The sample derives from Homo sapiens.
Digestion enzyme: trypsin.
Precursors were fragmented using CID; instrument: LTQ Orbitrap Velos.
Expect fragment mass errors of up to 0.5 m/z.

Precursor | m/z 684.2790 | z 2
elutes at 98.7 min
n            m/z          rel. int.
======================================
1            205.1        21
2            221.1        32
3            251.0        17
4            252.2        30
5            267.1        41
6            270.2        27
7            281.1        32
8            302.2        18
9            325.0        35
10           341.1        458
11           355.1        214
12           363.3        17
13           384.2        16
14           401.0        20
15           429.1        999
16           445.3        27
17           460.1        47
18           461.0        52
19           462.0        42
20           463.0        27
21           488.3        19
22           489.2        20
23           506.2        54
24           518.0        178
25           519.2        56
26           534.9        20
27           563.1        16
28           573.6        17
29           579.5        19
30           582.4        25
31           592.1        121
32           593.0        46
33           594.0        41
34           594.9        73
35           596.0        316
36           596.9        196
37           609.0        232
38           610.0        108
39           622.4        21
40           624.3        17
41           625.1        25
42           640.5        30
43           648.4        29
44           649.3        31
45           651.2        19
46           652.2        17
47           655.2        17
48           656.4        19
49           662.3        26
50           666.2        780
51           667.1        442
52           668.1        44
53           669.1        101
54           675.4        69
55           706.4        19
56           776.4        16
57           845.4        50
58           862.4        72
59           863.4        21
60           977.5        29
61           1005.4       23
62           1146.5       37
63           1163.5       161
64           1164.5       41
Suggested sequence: QYANDNGVDGEW
Confidence in the match: high
Lower-ranked matches: nothing close
Monoisotopic mass: 1366.5426 Da | Mass error: +0.6 ppm | Matched intensity: 14% | Backbone bonds with an ion: 6 of 11 | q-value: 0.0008 | Species: Streptococcus sp. | Order taken from the database: Q1-A3, N4-D5, G7-V8, G10-E11
Fragment assignments:
- b11, 1163.5
- b5, 592.1
- b8, 862.4
- prec-H2O^2, 675.4
- y4, 506.2
- b8-NH3, 845.4
- b4-NH3, 460.1
- b5+i, 593.0
- b11+i, 1164.5
- b11-NH3, 1146.5
- b9, 977.5
- y6, 662.3
- y9, 1005.4
- b8+i, 863.4
- y1, 205.1